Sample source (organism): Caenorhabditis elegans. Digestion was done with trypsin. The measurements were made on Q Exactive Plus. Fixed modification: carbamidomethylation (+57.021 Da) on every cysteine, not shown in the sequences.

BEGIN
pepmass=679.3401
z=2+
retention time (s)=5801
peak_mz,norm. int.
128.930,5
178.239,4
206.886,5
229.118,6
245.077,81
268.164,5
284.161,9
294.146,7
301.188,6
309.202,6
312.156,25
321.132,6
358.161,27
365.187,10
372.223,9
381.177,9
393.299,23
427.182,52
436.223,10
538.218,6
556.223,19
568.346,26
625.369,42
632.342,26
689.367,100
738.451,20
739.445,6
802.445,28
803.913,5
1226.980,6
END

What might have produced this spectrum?
[Gln->pyro-Glu]-QSIDELGPVAM[Oxidation]AK
How sure: high, 99%

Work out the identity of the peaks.
internal ID = 229.118 | internal DE = 245.077 | internal LGP = 268.164 | a3+ = 284.161 | b3-H2O+ = 294.146 | y3-CH4SO+ = 301.188 | b3+ = 312.156 | internal IDE = 358.161 | y3+ = 365.187 | y4-CH4SO+ = 372.223 | b4+ = 427.182 | y4+ = 436.223 | b5-H2O+ = 538.218 | b5+ = 556.223 | y6-CH4SO+ = 568.346 | y7-CH4SO+ = 625.369 | y6+ = 632.342 | y7+ = 689.367 | y8-CH4SO+ = 738.451 | y8+ = 802.445

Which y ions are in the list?
y3, y4, y6, y7 and y8.

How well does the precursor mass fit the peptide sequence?
Taking 679.3370 as the calculated m/z, the error equals +4.5 ppm.

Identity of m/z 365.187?
The identity of the m/z 365.187 peak is y3+: the last 3 residues (MAK), charge 1+.

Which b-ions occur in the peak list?
b3, b4 and b5.